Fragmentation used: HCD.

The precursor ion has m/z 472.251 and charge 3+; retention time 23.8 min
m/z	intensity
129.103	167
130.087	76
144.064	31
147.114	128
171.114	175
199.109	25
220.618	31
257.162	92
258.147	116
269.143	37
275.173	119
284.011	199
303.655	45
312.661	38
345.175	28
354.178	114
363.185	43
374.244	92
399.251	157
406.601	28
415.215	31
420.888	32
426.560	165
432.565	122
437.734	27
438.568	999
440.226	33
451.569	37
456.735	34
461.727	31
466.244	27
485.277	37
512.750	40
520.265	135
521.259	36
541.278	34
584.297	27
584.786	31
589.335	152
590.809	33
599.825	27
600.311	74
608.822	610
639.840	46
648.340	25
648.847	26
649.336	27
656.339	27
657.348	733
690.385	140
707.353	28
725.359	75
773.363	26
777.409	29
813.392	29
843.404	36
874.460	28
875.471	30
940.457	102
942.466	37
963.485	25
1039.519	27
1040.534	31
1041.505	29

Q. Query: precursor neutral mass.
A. 1413.731 Da, calculated as (m/z − 1.00728) × 3.

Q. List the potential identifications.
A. TPGREPSTSQVQK
How sure: 99%

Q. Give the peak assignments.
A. y12^3 (438.568), y12^2 (657.348), y11^2 (608.822), a2 (171.114), y1-H2O (129.103), y5 (589.335), y6 (690.385), y1 (147.114), y2 (275.173), y2-NH3 (258.147), b7-H2O^2 (354.178), y3 (374.244), y2-H2O (257.162), y1-NH3 (130.087), b7 (725.359), y11-NH3^2 (600.311), b7^2 (363.185), b10-NH3^2 (512.750), y4-NH3 (485.277), b10^2 (521.259), b5 (541.278), PGRE internal (440.226), y8 M+1 (875.471), b10 (1041.505), y7 (777.409), b7-H2O (707.353), y8 (874.460), precursor-H2O^3 (466.244), y8^2 (437.734), y11-H2O^2 (599.825), y12-H2O^2 M+1 (648.847), b2 (199.109), y12-H2O^2 (648.340)